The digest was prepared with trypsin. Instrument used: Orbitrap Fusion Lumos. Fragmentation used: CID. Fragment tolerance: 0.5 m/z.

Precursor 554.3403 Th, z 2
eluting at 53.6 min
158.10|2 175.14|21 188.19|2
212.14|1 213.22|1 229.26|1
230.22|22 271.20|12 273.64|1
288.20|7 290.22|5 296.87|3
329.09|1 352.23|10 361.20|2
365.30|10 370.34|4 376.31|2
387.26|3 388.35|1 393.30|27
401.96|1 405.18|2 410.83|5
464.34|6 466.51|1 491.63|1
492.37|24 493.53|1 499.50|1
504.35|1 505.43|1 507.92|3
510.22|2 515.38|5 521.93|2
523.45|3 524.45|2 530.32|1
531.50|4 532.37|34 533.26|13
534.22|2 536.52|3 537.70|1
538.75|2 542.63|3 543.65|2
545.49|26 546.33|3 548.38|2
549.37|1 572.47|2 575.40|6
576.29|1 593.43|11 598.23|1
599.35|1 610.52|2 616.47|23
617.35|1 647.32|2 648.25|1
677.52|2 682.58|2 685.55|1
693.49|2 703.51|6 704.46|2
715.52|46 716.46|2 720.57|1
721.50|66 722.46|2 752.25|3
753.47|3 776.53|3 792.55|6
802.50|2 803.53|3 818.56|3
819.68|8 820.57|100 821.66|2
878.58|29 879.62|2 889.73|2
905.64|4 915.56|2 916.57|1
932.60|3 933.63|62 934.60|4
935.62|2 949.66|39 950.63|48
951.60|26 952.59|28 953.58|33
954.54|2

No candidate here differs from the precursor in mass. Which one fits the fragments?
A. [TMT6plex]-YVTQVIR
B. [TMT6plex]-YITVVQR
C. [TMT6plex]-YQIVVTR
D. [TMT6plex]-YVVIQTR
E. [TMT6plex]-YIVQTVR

Pick A, [TMT6plex]-YVTQVIR. Tally of matched b and y ions: 12 for A, 5 for B, 4 for C, 7 for D and 4 for E.

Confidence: secure
Peak identities: 175.14 is y1, 288.20 is y2, 387.26 is y3, 515.38 is y4, 616.47 is y5, 715.52 is y6, 393.30 is b1, 492.37 is b2, 593.43 is b3, 721.50 is b4, 820.57 is b5, 933.63 is b6, 271.20 is y2-NH3, 370.34 is y3-NH3, 575.40 is b3-H2O, 703.51 is b4-H2O, 803.53 is b5-NH3, 365.30 is a1, 464.34 is a2, 693.49 is a4, 792.55 is a5, 905.64 is a6, 545.49 is parent-H2O(2+), 388.35 is y3 iso1, 493.53 is b2 iso1, 576.29 is b3-H2O iso1, 617.35 is y5 iso1, 716.46 is y6 iso1, 722.46 is b4 iso1, 821.66 is b5 iso1, 934.60 is b6 iso1